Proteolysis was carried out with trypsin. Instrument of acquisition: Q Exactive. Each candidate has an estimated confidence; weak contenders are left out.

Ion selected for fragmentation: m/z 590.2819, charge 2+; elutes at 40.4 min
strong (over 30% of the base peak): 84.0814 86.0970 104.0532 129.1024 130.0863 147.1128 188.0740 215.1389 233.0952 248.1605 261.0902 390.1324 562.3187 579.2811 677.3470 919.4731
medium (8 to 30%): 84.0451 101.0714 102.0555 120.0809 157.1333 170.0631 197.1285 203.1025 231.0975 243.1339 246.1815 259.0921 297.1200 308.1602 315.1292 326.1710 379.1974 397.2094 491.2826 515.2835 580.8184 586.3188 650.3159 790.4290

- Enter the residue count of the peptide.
  11 residues long.

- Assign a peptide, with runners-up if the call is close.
  MEEIDASSAVK
Certainty: 99%

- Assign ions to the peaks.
  84.0451 [immonium E-H2O] | 84.0814 [immonium K-NH3] | 86.0970 [immonium L/I] | 102.0555 [immonium E] | 104.0532 [immonium M] | 129.1024 [y1-H2O] | 130.0863 [y1-NH3] | 147.1128 [y1] | 215.1389 [internal EI-CO] | 231.0975 [internal EE-CO] | 233.0952 [a2] | 243.1339 [internal EI] | 246.1815 [y2] | 259.0921 [internal EE] | 261.0902 [b2] | 390.1324 [b3] | 491.2826 [y5] | 562.3187 [y6] | 677.3470 [y7] | 790.4290 [y8] | 919.4731 [y9]

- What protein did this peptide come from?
  TAR DNA-binding protein 43 (tardbpb, A0A8P4K088), residues 86 to 96.

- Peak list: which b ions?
  b2 and b3.